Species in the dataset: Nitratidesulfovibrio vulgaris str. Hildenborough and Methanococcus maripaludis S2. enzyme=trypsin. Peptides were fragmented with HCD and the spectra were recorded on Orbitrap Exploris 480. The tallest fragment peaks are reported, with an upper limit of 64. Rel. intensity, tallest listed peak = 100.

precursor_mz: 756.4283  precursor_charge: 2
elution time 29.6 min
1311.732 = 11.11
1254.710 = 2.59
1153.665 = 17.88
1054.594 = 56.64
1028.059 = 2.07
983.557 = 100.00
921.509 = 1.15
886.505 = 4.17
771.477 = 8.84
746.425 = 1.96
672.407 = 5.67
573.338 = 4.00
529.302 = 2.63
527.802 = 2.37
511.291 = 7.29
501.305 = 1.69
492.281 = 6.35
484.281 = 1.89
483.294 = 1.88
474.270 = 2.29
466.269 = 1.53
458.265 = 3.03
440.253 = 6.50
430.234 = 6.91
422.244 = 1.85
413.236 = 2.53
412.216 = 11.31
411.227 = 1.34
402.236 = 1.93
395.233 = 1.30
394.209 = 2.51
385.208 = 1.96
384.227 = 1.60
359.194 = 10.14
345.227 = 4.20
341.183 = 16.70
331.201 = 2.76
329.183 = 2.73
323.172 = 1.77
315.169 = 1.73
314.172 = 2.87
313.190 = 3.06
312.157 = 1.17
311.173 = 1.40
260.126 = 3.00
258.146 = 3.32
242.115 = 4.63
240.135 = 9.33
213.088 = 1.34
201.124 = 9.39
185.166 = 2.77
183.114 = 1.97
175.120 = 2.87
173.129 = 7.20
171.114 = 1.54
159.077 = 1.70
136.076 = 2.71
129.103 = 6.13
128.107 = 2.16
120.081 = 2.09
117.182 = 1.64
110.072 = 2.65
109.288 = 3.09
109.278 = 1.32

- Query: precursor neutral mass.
  1510.842 Da; that is (m/z − 1.00728) times 2.

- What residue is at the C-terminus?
  Arginine (R)

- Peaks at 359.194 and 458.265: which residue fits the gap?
  A gap of 99.071 fits valine (V), residue mass 99.068.

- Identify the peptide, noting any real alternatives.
  VTGTVAPDVVVEGLR, secure

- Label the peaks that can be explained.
  175.120 y1 | 345.227 y3 | 474.270 y4 | 573.338 y5 | 672.407 y6 | 771.477 y7 | 886.505 y8 | 983.557 y9 | 492.281 y9²⁺ | 1054.594 y10 | 527.802 y10²⁺ | 1153.665 y11 | 1254.710 y12 | 1311.732 y13 | 201.124 b2 | 258.146 b3 | 359.194 b4 | 458.265 b5 | 529.302 b6 | 183.114 b2-H2O | 240.135 b3-H2O | 341.183 b4-H2O | 440.253 b5-H2O | 511.291 b6-H2O | 921.509 b10-H2O | 173.129 a2 | 331.201 a4 | 501.305 a6 | 159.077 int TG | 171.114 int VA | 213.088 int PD | 242.115 int TGT-H2O | 260.126 int TGT | 312.157 int PDV | 314.172 int DVV | 329.183 int GTVA | 385.208 int VVEG | 411.227 int PDVV

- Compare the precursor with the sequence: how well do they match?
  Theoretical m/z = 756.4250, thus error = +4.3 ppm.

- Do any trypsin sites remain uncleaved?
  No.

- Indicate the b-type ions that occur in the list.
  b2, b3, b4, b5 and b6.